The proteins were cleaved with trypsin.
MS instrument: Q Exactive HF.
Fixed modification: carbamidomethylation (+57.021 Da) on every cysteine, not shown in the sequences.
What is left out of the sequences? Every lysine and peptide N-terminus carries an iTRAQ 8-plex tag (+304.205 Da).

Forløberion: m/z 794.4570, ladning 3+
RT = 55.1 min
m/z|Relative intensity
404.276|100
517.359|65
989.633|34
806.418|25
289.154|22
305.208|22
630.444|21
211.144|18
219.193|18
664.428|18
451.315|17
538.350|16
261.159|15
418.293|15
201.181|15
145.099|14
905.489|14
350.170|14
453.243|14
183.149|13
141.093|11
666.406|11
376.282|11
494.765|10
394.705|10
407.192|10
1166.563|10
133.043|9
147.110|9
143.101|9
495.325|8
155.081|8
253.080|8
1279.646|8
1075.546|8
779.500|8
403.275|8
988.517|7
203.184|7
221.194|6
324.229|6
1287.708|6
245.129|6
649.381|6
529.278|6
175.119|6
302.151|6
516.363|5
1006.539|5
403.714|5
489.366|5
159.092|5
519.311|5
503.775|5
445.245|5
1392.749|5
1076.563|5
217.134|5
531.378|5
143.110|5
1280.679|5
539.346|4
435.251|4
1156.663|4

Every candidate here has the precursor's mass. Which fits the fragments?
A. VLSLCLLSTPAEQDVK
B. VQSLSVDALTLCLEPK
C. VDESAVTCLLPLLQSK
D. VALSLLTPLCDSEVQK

C (VDESAVTCLLPLLQSK). Matched b and y ions per candidate: 3 for A, 2 for B, 14 for C and 2 for D.

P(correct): 0.99
Assigned peaks: {"immonium C(cam)": 133.04, "LLP internal": 324.23, "a1": 376.28, "b1": 404.28, "y1": 451.32, "y6^2": 495.33, "b2": 519.31, "y2": 538.35, "y3-NH3": 649.38, "y3": 666.41, "y4": 779.50, "b5": 806.42, "b6": 905.49, "b7-H2O": 988.52, "y6": 989.63, "b7": 1006.54, "b8": 1166.56, "b9": 1279.65, "b10": 1392.75}